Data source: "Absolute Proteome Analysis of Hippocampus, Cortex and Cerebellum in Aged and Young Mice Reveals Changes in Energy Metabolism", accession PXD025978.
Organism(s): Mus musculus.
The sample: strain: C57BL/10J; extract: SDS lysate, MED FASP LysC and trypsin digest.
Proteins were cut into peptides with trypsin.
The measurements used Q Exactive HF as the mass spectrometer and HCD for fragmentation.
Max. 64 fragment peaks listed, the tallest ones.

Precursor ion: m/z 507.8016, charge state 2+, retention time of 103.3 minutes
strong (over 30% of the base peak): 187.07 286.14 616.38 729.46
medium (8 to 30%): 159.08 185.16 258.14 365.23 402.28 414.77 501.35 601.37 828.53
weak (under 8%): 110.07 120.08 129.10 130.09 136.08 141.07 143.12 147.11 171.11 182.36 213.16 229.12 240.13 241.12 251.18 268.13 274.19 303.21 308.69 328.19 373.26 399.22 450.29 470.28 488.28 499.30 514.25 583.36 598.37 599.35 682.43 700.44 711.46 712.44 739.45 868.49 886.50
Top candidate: DAVLDVVRK
Conf.: 99%
Modifications: none; Calculated monoisotopic mass: 1013.5869 Da; Mass error: +1.7 ppm; Protein's organism: Mus musculus; Precursor neutral mass: 1013.589 Da; Order not fixed by the main ion series: none
Annotation: y6 (729.46); y5 (616.38); b2 (187.07); b3 (286.14); a2 (159.08); y4 (501.35); y7^2 (414.77); y7 (828.53); y6^2 (365.23); internal VL-28 (185.16); a3 (258.14); y3 (402.28); y8^2 (450.29); internal VL (213.16); internal VLD (328.19); y1 (147.11); y2 (303.21); y6-17 (712.44); internal AV-28 (143.12); y5-17 (599.35); y1-18 (129.10); internal AV (171.11); y6-18 (711.46); y1-17 (130.09); b5 (514.25); y5-18 (598.37); b4 (399.22); internal LD (229.12); y5^2 (308.69); y4^2 (251.18); b8 (868.49); b3-18 (268.13)